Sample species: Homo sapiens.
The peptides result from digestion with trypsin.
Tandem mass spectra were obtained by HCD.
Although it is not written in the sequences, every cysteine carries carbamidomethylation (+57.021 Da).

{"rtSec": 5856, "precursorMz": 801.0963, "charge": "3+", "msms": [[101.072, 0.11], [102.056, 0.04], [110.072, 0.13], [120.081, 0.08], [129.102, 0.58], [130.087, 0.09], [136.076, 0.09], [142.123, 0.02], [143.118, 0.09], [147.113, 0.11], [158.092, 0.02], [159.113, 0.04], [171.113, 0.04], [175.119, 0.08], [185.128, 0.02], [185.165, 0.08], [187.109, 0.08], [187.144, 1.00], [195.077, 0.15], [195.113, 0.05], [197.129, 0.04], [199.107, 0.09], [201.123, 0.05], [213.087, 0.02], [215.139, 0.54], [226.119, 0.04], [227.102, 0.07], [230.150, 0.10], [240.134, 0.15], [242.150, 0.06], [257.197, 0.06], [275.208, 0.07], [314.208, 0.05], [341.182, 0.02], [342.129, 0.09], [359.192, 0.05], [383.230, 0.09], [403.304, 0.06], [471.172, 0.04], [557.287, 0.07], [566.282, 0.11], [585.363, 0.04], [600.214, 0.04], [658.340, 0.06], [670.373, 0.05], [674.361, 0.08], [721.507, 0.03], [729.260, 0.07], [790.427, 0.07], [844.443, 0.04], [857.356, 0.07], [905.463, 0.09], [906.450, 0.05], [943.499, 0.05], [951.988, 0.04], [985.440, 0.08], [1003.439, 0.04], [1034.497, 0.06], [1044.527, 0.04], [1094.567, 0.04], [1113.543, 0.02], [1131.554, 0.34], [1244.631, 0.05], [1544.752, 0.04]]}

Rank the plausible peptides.
TLVSVTKEGLELPEDEEEKKK - high, 99%

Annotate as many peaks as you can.
immonium E 102.056, y1-H2O 129.102, y1-NH3 130.087, int. GL-CO 143.118, y1 147.113, int. VS-CO 159.113, int. GL 171.113, int. VS 187.109, a2 187.144, b2-H2O 197.129, int. PE-CO 199.107, int. VT 201.123, b2 215.139, int. PE 227.102, int. TK 230.150, y2-H2O 257.197, y2 275.208, b3 314.208, int. TKE-H2O 341.182, int. PED 342.129, int. TKE 359.192, b4-H2O 383.230, y3 403.304, int. PEDE 471.172, y9++ 566.282, int. PEDEE 600.214, int. PEDEEE 729.260, y6 790.427, y7 905.463, y8 1034.497, y18++ 1044.527, y9-H2O 1113.543, y9 1131.554, y10 1244.631

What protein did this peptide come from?
Heat shock protein HSP 90-alpha (HSP90AA1, P07900), residues 540 to 560.

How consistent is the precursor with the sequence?
The error is +1.5 ppm relative to the theoretical m/z of 801.0951.

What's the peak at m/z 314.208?
The identity of the m/z 314.208 peak is b3: the first 3 residues (TLV), charge 1+.